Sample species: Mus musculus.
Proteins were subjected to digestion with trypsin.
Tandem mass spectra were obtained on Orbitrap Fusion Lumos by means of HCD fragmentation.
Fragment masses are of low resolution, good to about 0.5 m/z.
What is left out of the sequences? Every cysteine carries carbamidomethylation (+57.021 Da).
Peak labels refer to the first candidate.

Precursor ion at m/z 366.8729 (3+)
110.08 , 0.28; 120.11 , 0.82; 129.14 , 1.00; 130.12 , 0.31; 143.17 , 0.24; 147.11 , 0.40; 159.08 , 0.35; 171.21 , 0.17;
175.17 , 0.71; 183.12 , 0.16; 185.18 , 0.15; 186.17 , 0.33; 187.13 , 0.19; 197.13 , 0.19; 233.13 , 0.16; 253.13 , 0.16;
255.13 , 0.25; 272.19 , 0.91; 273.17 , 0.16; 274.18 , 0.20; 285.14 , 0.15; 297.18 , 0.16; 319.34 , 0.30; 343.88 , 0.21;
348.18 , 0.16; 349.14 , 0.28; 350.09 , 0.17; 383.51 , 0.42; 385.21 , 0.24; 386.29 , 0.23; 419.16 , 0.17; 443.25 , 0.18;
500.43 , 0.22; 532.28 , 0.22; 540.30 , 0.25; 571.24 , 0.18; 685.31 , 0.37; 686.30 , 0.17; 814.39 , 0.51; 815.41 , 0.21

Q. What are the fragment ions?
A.
m/z 129.14: a2
m/z 143.17: b3^2+
m/z 159.08: imm(W)
m/z 175.17: y1
m/z 255.13: y2-NH3
m/z 272.19: y2
m/z 285.14: b3
m/z 349.14: b6-NH3^2+ or b6-H2O^2+
m/z 385.21: y3
m/z 500.43: y8^2+
m/z 571.24: y4
m/z 685.31: y5
m/z 686.30: y5 13C
m/z 814.39: y6
m/z 815.41: y6 13C

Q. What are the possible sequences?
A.
* VGKENWLPR (99%)

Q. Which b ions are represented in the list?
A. b3.

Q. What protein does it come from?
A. E3 ubiquitin-protein ligase Itchy (Itch, Q8C863), residues 820 to 828.

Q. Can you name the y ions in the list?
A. y1, y2, y3, y4, y5, y6 and y8.

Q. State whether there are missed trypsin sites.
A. Cleavage was missed after K3, for a total of 1.